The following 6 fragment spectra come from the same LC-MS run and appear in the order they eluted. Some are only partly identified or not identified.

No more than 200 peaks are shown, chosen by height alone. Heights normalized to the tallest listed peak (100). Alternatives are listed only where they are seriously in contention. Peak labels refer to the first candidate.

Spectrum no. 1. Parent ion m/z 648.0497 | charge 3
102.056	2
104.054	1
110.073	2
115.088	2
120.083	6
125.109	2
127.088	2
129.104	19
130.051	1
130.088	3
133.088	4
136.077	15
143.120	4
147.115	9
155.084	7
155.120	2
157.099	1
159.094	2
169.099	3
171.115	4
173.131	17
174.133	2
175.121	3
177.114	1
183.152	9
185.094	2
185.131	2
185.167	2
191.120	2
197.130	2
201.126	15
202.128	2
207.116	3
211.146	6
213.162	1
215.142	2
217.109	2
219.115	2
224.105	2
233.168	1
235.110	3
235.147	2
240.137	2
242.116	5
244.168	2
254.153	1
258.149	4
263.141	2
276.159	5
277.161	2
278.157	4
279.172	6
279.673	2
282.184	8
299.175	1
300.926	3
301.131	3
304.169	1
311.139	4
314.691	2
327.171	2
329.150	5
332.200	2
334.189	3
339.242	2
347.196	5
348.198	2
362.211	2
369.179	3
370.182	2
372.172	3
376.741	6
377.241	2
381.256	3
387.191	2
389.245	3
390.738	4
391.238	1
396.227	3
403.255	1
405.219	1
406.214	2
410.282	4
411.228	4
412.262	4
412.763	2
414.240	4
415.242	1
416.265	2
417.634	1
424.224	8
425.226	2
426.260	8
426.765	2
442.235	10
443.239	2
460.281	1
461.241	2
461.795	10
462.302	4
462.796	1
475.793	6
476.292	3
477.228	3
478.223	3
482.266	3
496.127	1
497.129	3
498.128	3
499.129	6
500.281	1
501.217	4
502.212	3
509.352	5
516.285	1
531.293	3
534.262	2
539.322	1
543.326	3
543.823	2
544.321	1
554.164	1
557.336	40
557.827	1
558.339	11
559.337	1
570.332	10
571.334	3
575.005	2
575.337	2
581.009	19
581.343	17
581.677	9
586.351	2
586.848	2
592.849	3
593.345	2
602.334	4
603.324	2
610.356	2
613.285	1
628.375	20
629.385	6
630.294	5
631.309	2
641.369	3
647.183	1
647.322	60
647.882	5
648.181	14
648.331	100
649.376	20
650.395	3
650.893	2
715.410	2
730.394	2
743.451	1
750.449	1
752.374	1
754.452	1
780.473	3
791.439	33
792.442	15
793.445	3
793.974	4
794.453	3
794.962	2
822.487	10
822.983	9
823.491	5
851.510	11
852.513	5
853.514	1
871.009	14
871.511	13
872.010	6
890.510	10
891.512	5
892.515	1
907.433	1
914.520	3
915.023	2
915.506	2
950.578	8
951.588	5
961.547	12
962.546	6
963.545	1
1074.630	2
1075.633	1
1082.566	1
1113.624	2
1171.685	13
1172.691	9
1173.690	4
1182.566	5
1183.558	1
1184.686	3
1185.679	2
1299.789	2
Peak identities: 147.115 -> y1; 276.159 -> y2; 389.245 -> y3; 460.281 -> y4; 557.336 -> y5; 279.172 -> y5²⁺; 628.375 -> y6; 314.691 -> y6²⁺; 791.439 -> y7; 396.227 -> y7²⁺; 890.510 -> y8; 961.547 -> y9; 1074.630 -> y10; 1171.685 -> y11; 586.351 -> y11²⁺; 1299.789 -> y12; 650.395 -> y12²⁺; 750.449 -> y14²⁺; 793.974 -> y15²⁺; 822.487 -> y16²⁺; 871.009 -> y17²⁺; 581.009 -> y17³⁺; 914.520 -> y18²⁺; 201.126 -> b2; 442.235 -> b5; 129.104 -> y1-H2O; 130.088 -> y1-NH3; 258.149 -> y2-H2O; 539.322 -> y5-H2O; 424.224 -> b5-H2O; 173.131 -> a2; 414.240 -> a5; 127.088 -> int PG-CO; 143.120 -> int AV-CO; 155.084 -> int PG; 157.099 -> int SP-CO; 169.099 -> int AP; 171.115 -> int AV; 183.152 -> int PI-CO; 185.094 -> int SP; 185.131 -> int IA; 207.116 -> int YA-CO; 211.146 -> int PI; 224.105 -> int SPG-H2O; 235.110 -> int YA; 235.147 -> int VY-CO; 240.137 -> int APA; 242.116 -> int SPG; 263.141 -> int VY; 282.184 -> int PIA; 329.150 -> int SPGS; 339.242 -> int IKP; 381.256 -> int PIAV; 405.219 -> int AVYA; 410.282 -> int KPIA; 411.228 -> int PALE; 544.321 -> int PIAVY; 570.332 -> int PGSSIK; 102.056 -> immonium E; 136.077 -> immonium Y; 174.133 -> a2 isotope; 202.128 -> b2 isotope; 277.161 -> y2 isotope; 279.673 -> y5²⁺ isotope; 415.242 -> a5 isotope; 425.226 -> b5-H2O isotope; 443.239 -> b5 isotope; 558.339 -> y5 isotope; 559.337 -> y5 2nd isotope; 571.334 -> int PGSSIK isotope; 581.343 -> y17³⁺ isotope; 581.677 -> y17³⁺ 2nd isotope; 586.848 -> y11²⁺ isotope; 650.893 -> y12²⁺ isotope; 792.442 -> y7 isotope; 793.445 -> y7 2nd isotope; 794.453 -> y7 3rd isotope; 822.983 -> y16²⁺ isotope; 823.491 -> y16²⁺ 2nd isotope; 871.511 -> y17²⁺ isotope; 872.010 -> y17²⁺ 2nd isotope; 891.512 -> y8 isotope; 892.515 -> y8 2nd isotope; 915.023 -> y18²⁺ isotope; 962.546 -> y9 isotope; 963.545 -> y9 2nd isotope; 1075.633 -> y10 isotope; 1172.691 -> y11 isotope; 1173.690 -> y11 2nd isotope
Sequences that fit: {"LSPGSSIKPIAVYAPALEK picked at isotope +1": 0.99}
Modifications: none

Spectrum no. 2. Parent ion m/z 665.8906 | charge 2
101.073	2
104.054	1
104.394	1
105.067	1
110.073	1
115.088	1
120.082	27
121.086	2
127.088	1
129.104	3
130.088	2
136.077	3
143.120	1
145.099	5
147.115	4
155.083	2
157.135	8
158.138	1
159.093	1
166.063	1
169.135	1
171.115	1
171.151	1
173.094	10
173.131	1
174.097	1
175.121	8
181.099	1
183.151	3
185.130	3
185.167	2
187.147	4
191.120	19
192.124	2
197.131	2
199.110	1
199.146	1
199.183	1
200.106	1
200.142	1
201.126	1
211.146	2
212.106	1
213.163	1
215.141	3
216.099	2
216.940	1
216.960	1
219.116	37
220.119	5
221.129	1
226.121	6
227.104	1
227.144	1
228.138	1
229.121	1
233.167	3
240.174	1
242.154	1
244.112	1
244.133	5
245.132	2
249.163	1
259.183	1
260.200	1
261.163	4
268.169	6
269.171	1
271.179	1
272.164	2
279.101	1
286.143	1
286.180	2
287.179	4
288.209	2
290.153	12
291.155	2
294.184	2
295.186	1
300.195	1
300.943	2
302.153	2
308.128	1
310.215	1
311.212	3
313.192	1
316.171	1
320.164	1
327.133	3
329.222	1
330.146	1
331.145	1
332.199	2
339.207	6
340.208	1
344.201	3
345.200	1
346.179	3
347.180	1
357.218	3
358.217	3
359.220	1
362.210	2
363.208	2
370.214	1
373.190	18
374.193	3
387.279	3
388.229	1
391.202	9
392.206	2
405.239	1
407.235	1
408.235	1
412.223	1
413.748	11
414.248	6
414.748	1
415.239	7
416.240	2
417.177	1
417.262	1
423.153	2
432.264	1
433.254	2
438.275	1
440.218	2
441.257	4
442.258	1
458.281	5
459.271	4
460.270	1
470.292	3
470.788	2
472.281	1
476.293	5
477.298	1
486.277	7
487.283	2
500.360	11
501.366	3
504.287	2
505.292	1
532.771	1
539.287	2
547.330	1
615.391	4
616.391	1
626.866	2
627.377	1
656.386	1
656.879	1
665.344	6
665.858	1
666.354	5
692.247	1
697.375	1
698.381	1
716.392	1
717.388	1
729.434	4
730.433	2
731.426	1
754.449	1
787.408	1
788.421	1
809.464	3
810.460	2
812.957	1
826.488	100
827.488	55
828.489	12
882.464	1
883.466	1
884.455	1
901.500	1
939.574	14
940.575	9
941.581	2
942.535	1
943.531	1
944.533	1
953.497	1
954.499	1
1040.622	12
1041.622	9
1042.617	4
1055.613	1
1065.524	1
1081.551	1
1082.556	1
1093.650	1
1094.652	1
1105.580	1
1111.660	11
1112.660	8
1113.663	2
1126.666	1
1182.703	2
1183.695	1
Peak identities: 175.121 -> y1; 288.209 -> y2; 387.279 -> y3; 500.360 -> y4; 615.391 -> y5; 729.434 -> y6; 826.488 -> y7; 413.748 -> y7²⁺; 939.574 -> y8; 470.292 -> y8²⁺; 1040.622 -> y9; 1111.660 -> y10; 1182.703 -> y11; 219.116 -> b2; 290.153 -> b3; 391.202 -> b4; 504.287 -> b5; 271.179 -> y2-NH3; 809.464 -> y7-NH3; 1093.650 -> y10-H2O; 547.330 -> y10-H2O²⁺; 373.190 -> b4-H2O; 486.277 -> b5-H2O; 697.375 -> b7-H2O; 191.120 -> a2; 363.208 -> a4; 476.293 -> a5; 656.386 -> parent-H2O²⁺; 656.879 -> parent-NH3²⁺; 145.099 -> int AT-CO; 155.083 -> int AT-H2O; 173.094 -> int AT; 183.151 -> int LP-CO; 185.167 -> int IV-CO; 187.147 -> int TL-CO; 197.131 -> int TL-H2O; 201.126 -> int DI-CO; 211.146 -> int LP; 212.106 -> int PN; 213.163 -> int IV; 215.141 -> int TL; 226.121 -> int AAT-H2O; 229.121 -> int DI; 244.133 -> int AAT; 268.169 -> int ATL-H2O; 286.180 -> int ATL; 327.133 -> int PND; 357.218 -> int AATL; 440.218 -> int LPND; 539.287 -> int PNDIV; 120.082 -> immonium F; 121.086 -> immonium F isotope; 174.097 -> int AT isotope; 192.124 -> a2 isotope; 220.119 -> b2 isotope; 269.171 -> int ATL-H2O isotope; 291.155 -> b3 isotope; 374.193 -> b4-H2O isotope; 392.206 -> b4 isotope; 414.248 -> y7²⁺ isotope; 414.748 -> y7²⁺ 2nd isotope; 477.298 -> a5 isotope; 487.283 -> b5-H2O isotope; 501.366 -> y4 isotope; 505.292 -> b5 isotope; 616.391 -> y5 isotope; 698.381 -> b7-H2O isotope; 730.433 -> y6 isotope; 810.460 -> y7-NH3 isotope; 827.488 -> y7 isotope; 828.489 -> y7 2nd isotope; 940.575 -> y8 isotope; 941.581 -> y8 2nd isotope; 1041.622 -> y9 isotope; 1042.617 -> y9 2nd isotope; 1094.652 -> y10-H2O isotope; 1112.660 -> y10 isotope; 1113.663 -> y10 2nd isotope
Sequences that fit: {"FAATLPNDIVIR picked at isotope +1": 0.99}
Modifications: none
From protein: Histidinol-phosphatase (hisJ, A0A9Q3T0C0)

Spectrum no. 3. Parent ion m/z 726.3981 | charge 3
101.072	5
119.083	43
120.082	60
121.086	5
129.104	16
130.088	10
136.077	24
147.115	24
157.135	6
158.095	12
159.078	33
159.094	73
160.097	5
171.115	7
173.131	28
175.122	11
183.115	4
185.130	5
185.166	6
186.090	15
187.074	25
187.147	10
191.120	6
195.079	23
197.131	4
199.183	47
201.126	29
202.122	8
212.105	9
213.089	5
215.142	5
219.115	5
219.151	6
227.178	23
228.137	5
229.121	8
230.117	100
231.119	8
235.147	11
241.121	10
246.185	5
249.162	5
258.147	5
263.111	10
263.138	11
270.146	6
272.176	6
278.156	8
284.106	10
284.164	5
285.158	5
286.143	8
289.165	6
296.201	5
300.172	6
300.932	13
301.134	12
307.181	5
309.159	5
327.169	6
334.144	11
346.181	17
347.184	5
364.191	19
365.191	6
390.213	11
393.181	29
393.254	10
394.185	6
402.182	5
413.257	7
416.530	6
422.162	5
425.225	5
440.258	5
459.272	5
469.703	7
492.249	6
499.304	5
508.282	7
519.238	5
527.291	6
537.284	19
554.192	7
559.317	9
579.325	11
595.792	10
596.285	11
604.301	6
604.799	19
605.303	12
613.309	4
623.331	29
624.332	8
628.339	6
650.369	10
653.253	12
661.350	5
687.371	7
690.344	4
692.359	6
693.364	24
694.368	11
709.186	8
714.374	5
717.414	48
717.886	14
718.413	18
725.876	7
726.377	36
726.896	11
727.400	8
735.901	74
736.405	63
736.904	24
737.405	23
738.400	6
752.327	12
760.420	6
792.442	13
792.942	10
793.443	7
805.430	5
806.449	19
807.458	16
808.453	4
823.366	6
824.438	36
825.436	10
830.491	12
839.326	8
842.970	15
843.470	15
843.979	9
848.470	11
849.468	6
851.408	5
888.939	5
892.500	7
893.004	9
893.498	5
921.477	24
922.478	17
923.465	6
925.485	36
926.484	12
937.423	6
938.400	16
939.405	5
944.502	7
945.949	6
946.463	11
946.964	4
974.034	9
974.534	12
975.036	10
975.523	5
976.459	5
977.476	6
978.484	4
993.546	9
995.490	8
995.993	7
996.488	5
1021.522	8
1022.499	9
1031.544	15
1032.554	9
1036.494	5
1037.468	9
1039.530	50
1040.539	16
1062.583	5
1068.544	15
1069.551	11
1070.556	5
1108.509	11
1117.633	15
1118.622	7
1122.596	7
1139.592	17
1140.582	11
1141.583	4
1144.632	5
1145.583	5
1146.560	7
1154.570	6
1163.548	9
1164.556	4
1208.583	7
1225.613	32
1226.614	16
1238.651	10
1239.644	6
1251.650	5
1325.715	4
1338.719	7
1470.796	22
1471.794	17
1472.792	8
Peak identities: 147.115 -> y1; 278.156 -> y2; 425.225 -> y3; 623.331 -> y5; 944.502 -> y8; 1031.544 -> y9; 1144.632 -> y10; 687.371 -> y12²⁺; 1470.796 -> y13; 735.901 -> y13²⁺; 792.442 -> y14²⁺; 842.970 -> y15²⁺; 892.500 -> y16²⁺; 974.034 -> y17²⁺; 230.117 -> b2; 393.181 -> b3; 492.249 -> b4; 129.104 -> y1-H2O; 130.088 -> y1-NH3; 628.339 -> y11-NH3²⁺; 212.105 -> b2-H2O; 213.089 -> b2-NH3; 202.122 -> a2; 309.159 -> int PTQ-H2O; 327.169 -> int PTQ; 346.181 -> int PTF; 364.191 -> int YVT; 440.258 -> int LPTQ; 527.291 -> int PTQIS; 101.072 -> immonium Q; 120.082 -> immonium F; 136.077 -> immonium Y; 121.086 -> immonium F isotope; 231.119 -> b2 isotope; 347.184 -> int PTF isotope; 365.191 -> int YVT isotope; 394.185 -> b3 isotope; 624.332 -> y5 isotope; 736.405 -> y13²⁺ isotope; 736.904 -> y13²⁺ 2nd isotope; 737.405 -> y13²⁺ 3rd isotope; 792.942 -> y14²⁺ isotope; 793.443 -> y14²⁺ 2nd isotope; 843.470 -> y15²⁺ isotope; 843.979 -> y15²⁺ 2nd isotope; 893.004 -> y16²⁺ isotope; 893.498 -> y16²⁺ 2nd isotope; 974.534 -> y17²⁺ isotope; 975.036 -> y17²⁺ 2nd isotope; 1032.554 -> y9 isotope; 1471.794 -> y13 isotope; 1472.792 -> y13 2nd isotope
Sequences that fit: {"TQYVTLPTQISHALPTFMK picked at isotope +1": 0.99}
Modifications: none
From protein: ADP-dependent (S)-NAD(P)H-hydrate dehydratase (nnrD, A0A9Q3SX12)

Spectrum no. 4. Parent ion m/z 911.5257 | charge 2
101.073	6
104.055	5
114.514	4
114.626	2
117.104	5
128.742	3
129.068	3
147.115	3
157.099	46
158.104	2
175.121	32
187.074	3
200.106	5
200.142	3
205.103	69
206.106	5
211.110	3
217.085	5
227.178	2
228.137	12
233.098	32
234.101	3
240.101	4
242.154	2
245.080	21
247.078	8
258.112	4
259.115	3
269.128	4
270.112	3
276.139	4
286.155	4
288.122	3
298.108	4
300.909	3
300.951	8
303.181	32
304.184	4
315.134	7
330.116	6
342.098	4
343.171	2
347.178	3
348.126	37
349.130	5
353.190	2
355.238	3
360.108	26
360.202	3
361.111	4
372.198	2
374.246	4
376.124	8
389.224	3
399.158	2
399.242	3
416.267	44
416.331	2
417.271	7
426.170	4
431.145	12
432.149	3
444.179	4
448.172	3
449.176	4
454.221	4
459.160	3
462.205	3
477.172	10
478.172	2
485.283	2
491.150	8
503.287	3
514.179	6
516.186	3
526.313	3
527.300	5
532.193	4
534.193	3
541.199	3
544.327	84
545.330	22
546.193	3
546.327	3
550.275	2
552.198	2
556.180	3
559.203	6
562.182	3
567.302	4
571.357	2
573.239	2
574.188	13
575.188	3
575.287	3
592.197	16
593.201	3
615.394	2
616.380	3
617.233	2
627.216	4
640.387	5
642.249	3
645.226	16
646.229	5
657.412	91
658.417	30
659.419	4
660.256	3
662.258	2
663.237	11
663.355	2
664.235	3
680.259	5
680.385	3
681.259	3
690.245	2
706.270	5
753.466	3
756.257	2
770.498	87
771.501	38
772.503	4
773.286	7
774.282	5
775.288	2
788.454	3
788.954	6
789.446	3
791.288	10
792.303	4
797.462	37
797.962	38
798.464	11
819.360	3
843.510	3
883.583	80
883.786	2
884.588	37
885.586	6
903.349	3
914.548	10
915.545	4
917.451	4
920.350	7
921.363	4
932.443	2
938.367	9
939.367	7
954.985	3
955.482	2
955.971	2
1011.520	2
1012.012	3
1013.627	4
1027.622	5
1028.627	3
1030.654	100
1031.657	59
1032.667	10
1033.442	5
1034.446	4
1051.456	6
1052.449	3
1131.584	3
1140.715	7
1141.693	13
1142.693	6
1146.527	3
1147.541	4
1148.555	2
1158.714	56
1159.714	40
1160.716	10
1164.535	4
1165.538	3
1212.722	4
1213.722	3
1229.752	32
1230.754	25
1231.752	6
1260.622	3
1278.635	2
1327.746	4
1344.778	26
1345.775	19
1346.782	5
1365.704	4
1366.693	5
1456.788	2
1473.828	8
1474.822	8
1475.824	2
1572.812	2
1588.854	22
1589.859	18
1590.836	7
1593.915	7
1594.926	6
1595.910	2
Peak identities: no ion series assigned
Sequences that fit: no confident match

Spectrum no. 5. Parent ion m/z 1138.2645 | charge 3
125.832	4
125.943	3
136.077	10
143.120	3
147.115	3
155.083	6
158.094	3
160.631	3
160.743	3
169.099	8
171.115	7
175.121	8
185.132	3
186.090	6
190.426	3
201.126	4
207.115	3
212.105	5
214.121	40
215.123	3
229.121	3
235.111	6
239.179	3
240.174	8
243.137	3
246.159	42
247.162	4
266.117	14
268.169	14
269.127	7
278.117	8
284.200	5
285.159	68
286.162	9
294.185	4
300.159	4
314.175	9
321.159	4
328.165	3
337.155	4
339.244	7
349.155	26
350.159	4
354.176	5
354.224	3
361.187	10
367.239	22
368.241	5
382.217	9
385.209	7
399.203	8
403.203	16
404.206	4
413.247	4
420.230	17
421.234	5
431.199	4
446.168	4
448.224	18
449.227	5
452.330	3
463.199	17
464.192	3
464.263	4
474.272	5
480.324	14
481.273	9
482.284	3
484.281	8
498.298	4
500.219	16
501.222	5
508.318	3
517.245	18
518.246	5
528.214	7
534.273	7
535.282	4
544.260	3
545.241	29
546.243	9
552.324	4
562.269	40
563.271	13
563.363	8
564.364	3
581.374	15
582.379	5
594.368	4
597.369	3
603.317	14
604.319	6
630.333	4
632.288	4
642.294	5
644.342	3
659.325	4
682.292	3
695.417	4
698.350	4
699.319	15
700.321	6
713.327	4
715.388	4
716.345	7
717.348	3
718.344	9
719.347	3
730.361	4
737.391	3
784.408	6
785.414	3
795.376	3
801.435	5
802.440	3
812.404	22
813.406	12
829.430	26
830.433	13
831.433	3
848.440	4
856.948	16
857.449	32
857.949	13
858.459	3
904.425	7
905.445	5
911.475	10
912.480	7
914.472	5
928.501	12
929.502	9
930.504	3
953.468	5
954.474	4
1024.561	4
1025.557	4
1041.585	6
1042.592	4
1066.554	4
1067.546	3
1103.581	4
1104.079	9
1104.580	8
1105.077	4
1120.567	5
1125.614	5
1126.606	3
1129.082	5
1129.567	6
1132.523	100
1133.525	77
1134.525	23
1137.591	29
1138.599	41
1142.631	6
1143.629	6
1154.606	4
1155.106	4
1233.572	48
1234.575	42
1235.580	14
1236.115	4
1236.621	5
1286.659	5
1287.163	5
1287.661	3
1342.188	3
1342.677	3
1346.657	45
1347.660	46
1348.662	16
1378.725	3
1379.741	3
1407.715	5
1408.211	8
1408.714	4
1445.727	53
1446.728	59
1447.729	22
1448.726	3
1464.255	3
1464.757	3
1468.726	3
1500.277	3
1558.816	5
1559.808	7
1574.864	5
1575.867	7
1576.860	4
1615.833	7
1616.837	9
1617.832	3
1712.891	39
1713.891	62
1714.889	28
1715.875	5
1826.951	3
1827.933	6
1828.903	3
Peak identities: 147.115 -> y1; 294.185 -> y2; 508.318 -> y4; 737.391 -> y6; 953.468 -> y8; 1066.554 -> y9; 1574.864 -> y15; 1103.581 -> y20²⁺; 1464.255 -> y26²⁺; 171.115 -> b2; 284.200 -> b3; 413.247 -> b4; 484.281 -> b5; 597.369 -> b6; 143.120 -> a2; 1137.591 -> parent³⁺; 136.077 -> immonium Y; 954.474 -> y8 isotope; 1104.079 -> y20²⁺ isotope; 1104.580 -> y20²⁺ 2nd isotope; 1105.077 -> y20²⁺ 3rd isotope; 1464.757 -> y26²⁺ isotope; 1575.867 -> y15 isotope; 1576.860 -> y15 2nd isotope
Sequences that fit: {"VALEALN[Deamidated]QTYTPYSHFPVGAALLTDNDTIFK picked at isotope +2": 0.15, "VALEALNQTYTPYSHFPVGAALLTDN[Deamidated]DTIFK picked at isotope +2": 0.10, "VALEALNQTYTPYSHFPVGAALLTDNDTIFK picked at isotope +3": 0.10, "anything else": 0.65}

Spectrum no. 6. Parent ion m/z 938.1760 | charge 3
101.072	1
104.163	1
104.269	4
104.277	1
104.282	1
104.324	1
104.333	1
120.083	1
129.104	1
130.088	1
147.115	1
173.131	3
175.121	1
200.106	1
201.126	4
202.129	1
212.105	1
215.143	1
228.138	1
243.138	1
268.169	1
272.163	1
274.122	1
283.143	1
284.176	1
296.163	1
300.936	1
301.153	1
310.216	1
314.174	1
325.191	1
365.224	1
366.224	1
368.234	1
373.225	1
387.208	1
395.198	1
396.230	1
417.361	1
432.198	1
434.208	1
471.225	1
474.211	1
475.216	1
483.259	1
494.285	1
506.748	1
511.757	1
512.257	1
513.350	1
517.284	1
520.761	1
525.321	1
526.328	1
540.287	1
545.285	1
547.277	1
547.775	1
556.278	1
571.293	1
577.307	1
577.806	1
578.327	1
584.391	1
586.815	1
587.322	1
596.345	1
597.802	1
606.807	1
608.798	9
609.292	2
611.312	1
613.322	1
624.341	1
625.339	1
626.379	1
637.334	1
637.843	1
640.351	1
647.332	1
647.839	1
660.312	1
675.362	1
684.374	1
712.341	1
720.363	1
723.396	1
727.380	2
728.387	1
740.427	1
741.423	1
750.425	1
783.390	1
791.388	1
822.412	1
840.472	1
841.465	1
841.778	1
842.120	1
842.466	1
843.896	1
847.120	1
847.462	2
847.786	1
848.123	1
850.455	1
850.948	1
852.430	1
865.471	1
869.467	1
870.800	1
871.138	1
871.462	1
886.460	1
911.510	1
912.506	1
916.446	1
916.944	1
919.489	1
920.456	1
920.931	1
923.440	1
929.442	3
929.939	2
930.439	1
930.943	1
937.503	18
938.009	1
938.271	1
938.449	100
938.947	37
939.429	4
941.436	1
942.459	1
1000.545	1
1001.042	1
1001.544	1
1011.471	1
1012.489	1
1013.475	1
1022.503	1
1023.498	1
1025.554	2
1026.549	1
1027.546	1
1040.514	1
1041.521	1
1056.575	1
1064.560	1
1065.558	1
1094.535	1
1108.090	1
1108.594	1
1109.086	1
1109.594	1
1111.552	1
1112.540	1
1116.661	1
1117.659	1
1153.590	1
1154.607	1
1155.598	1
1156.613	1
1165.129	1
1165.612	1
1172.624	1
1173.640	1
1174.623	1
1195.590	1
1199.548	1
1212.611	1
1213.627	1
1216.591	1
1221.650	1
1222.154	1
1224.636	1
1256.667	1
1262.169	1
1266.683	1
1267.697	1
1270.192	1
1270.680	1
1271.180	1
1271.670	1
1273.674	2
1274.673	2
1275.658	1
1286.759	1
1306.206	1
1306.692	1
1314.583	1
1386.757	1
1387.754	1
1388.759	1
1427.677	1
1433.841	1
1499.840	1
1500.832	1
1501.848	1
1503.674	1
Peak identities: 147.115 -> y1; 284.176 -> y2; 525.321 -> y4; 640.351 -> y5; 727.380 -> y6; 840.472 -> y7; 911.510 -> y8; 1025.554 -> y9; 1172.624 -> y10; 586.815 -> y10²⁺; 1273.674 -> y11; 637.334 -> y11²⁺; 1386.757 -> y12; 1499.840 -> y13; 750.425 -> y13²⁺; 1000.545 -> y18²⁺; 1064.560 -> y19²⁺; 1108.090 -> y20²⁺; 1221.650 -> y22²⁺; 1270.192 -> y23²⁺; 847.120 -> y23³⁺; 870.800 -> y24³⁺; 201.126 -> b2; 272.163 -> b3; 483.259 -> b5; 596.345 -> b6; 1111.552 -> b11; 1212.611 -> b12; 129.104 -> y1-H2O; 130.088 -> y1-NH3; 1154.607 -> y10-H2O; 850.455 -> b9-H2O; 1094.535 -> b11-NH3; 1195.590 -> b12-NH3; 173.131 -> a2; 937.503 -> parent³⁺; 268.169 -> int VAP; 283.143 -> int APN; 325.191 -> int PNL; 396.230 -> int APNL; 434.208 -> int TFNA; 540.287 -> int PNLSQ; 101.072 -> immonium Q; 120.083 -> immonium F; 202.129 -> b2 isotope; 526.328 -> y4 isotope; 587.322 -> y10²⁺ isotope; 728.387 -> y6 isotope; 847.462 -> y23³⁺ isotope; 871.138 -> y24³⁺ isotope; 912.506 -> y8 isotope; 1001.042 -> y18²⁺ isotope; 1001.544 -> y18²⁺ 2nd isotope; 1026.549 -> y9 isotope; 1027.546 -> y9 2nd isotope; 1108.594 -> y20²⁺ isotope; 1109.086 -> y20²⁺ 2nd isotope; 1109.594 -> y20²⁺ 3rd isotope; 1222.154 -> y22²⁺ isotope; 1274.673 -> y11 isotope; 1387.754 -> y12 isotope; 1388.759 -> y12 2nd isotope; 1500.832 -> y13 isotope; 1501.848 -> y13 2nd isotope
Sequences that fit: {"TVAPNLSQGDQTVLLTFNALSDQLHK picked at isotope +2": 0.95}
Modifications: none
From protein: Cell division protein ZapA (C122C_0927, A0A9Q3XT44)

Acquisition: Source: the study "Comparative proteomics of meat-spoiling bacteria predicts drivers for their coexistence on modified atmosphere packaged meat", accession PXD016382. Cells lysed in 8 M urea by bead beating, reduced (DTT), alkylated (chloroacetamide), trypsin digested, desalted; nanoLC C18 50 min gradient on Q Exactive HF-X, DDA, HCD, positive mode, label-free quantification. Protease used: trypsin. Instrument = Q Exactive HF-X; fragmentation = HCD.